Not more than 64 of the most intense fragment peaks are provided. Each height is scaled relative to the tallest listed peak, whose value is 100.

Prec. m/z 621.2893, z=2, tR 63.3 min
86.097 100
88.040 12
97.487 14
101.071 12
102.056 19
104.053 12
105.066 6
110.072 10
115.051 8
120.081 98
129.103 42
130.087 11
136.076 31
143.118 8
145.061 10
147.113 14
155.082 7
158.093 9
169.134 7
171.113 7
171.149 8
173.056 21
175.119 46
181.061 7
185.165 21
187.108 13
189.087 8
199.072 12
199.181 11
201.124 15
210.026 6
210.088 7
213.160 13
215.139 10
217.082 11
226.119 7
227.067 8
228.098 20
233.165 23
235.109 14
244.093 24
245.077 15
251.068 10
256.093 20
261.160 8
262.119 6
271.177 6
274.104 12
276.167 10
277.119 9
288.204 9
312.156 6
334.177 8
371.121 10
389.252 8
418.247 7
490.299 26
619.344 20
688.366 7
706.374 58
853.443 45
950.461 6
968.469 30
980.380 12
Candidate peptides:
* DGTDFSETLTR | firm, 99%
Chemical formula: C51H80N14O22
Explained intensity: 57%
Backbone bonds with an ion: 9 of 10
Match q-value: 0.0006
Measured neutral mass: 1240.564 Da
Cleavage: one end was not made by the enzyme
Ions assigned:
y(1)	175.119
y(2)	276.167
y(3)	389.252
y(4)	490.299
y(5)	619.344
y(6)	706.374
y(7)	853.443
y(8)	968.469
b(2)	173.056
b(3)	274.104
y(1)-NH3	158.093
y(6)-H2O	688.366
y(8)-H2O	950.461
b(3)-H2O	256.093
b(4)-H2O	371.121
a(1)	88.040
a(2)	145.061
int. TD-CO	189.087
int. TD-H2O	199.072
int. TL	215.139
int. TD	217.082
int. FS	235.109
L/I immonium	86.097
E immonium	102.056
F immonium	120.081

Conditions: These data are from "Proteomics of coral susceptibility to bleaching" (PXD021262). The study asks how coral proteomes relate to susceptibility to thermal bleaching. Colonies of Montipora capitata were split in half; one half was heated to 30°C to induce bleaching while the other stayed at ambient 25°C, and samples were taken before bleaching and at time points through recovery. Coral tissue and skeleton crushed, sonicated in 6 M urea, reduced (TCEP), alkylated (IAA), trypsin digested, C18 desalted with PRTC standard; 90 min 5–35% acetonitrile gradient on 40 cm C18 column, Q Exactive HF, DDA. Sample conditions: organism: Montipora capitata; material: coral tissue and skeletal matrix. The digest was prepared with trypsin. How were the ions fragmented? By HCD.